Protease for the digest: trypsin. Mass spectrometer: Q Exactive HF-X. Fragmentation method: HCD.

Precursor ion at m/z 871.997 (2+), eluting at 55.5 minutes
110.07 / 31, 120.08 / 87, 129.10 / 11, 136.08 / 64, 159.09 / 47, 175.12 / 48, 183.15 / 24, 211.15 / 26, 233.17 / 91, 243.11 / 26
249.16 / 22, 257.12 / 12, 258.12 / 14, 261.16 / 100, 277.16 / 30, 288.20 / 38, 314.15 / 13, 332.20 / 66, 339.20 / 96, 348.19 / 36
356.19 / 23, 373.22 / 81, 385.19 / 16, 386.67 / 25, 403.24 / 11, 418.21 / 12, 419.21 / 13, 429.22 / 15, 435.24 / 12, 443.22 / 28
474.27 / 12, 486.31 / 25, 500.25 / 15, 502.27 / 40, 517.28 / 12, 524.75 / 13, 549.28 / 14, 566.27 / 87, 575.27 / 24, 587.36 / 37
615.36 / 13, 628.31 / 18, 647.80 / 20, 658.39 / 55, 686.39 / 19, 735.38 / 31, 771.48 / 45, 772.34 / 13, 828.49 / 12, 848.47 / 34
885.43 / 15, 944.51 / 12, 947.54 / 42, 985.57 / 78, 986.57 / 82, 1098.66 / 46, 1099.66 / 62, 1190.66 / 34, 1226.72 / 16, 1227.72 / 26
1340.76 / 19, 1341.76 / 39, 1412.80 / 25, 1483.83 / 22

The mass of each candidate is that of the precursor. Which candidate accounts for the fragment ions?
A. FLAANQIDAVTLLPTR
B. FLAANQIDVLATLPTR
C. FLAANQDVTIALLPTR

B.

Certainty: 0.99
What each peak is: [(120.08, "imm(F)"), (175.12, "y1"), (183.15, "internal LP-CO"), (211.15, "internal LP"), (233.17, "a2"), (243.11, "internal NQ"), (257.12, "internal AAN"), (261.16, "b2"), (314.15, "internal ANQ"), (332.20, "b3"), (356.19, "y3-NH3"), (373.22, "y3"), (385.19, "internal AANQ"), (486.31, "y4"), (500.25, "b5-NH3"), (517.28, "b5"), (587.36, "y5"), (628.31, "b6-NH3"), (658.39, "y6"), (771.48, "y7"), (985.57, "y9"), (986.57, "y9 isotope"), (1098.66, "y10"), (1099.66, "y10 isotope"), (1226.72, "y11"), (1340.76, "y12")]